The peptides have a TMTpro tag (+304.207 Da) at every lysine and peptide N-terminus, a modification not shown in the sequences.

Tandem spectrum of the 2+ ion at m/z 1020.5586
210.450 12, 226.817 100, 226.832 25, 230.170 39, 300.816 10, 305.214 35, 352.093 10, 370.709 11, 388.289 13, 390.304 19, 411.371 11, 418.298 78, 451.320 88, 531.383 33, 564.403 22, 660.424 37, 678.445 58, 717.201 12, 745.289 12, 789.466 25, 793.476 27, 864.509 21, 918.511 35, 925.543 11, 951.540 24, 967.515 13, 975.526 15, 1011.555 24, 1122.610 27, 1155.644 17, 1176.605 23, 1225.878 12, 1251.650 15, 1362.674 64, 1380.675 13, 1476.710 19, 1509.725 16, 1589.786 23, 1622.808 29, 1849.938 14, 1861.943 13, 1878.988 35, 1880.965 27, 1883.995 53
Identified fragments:
- 451.320: y1+
- 418.298: b1+
- 1362.674: b10+
- 678.445: y3+
- 660.424: b3+
- 918.511: b5+
- 305.214: whole tag
- 531.383: b2+
- 1622.808: y12+
- 1122.610: y8+
- 793.476: y4+
- 789.466: b4+
- 951.540: y6+
- 1011.555: p-H2O++
- 1589.786: b12+
- 1176.605: b8+
- 564.403: y2+
- 864.509: y5+
- 1476.710: b11+
- 390.304: a1+
- 1509.725: y11+
- 1251.650: y9+
- 975.526: b6+
- 1380.675: y10+
Peptide candidates:
#1 LLEEEGNSADNLK (0.99)
Modified residues: only the fixed ones; Monoisotopic mass: 2039.1032 Da; Error: -0.3 ppm; Source protein: (2Fe-2S) ferredoxin domain-containing protein (Bd0550, Q6MQC5); Protein positions: 27-39; Organism: Bdellovibrio bacteriovorus; Neutral mass: 2039.103 Da

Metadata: In terms of species, the sample is from Bdellovibrio bacteriovorus HD100. The sample: strain: HD100 and K-12 MG1655; material: cell pellet; genotype: wild type; medium: Ca/HEPES buffer. Digestion enzyme: trypsin. MS/MS acquired on Orbitrap Fusion Lumos.